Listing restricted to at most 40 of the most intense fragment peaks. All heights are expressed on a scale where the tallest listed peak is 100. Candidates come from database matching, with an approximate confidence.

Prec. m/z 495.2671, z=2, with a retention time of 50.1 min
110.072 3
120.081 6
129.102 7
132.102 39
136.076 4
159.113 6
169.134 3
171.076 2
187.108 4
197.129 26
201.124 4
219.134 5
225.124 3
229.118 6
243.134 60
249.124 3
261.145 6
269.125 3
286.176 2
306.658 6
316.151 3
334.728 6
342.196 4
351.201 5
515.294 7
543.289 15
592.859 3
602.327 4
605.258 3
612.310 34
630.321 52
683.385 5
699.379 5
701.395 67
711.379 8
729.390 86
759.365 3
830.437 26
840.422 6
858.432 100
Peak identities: [(132.102, "y1 +I"), (261.145, "y2 +E"), (543.289, "b5"), (630.321, "b6 +S"), (729.390, "b7 +V"), (858.432, "b8 +E"), (243.134, "y2-H2O"), (269.125, "b2-NH3"), (612.310, "b6-H2O"), (306.658, "b6-H2O++"), (711.379, "b7-H2O"), (840.422, "b8-H2O"), (515.294, "a5"), (602.327, "a6"), (701.395, "a7"), (830.437, "a8"), (159.113, "internal-VS-CO"), (187.108, "internal-VS"), (201.124, "internal-VE-CO"), (229.118, "internal-VE"), (286.176, "internal-VSV"), (316.151, "internal-SVE")]
Assignment: ERTGVSVEI
Assignment confidence: firm
Molecular formula: C41H72N12O16 | Calculated monoisotopic mass: 988.5189 Da | Precursor mass error: +0.7 ppm | Neutral mass: 988.520 Da | Order taken from the database: E1-V5

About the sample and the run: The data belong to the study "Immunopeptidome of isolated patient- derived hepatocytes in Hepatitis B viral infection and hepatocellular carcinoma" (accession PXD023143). Species of origin: Homo sapiens. Experimental condition: extract: HLA-I bound peptides (immunoprecipitation). No protease was used to prepare these peptides. These are HCD spectra acquired on Orbitrap Fusion Lumos.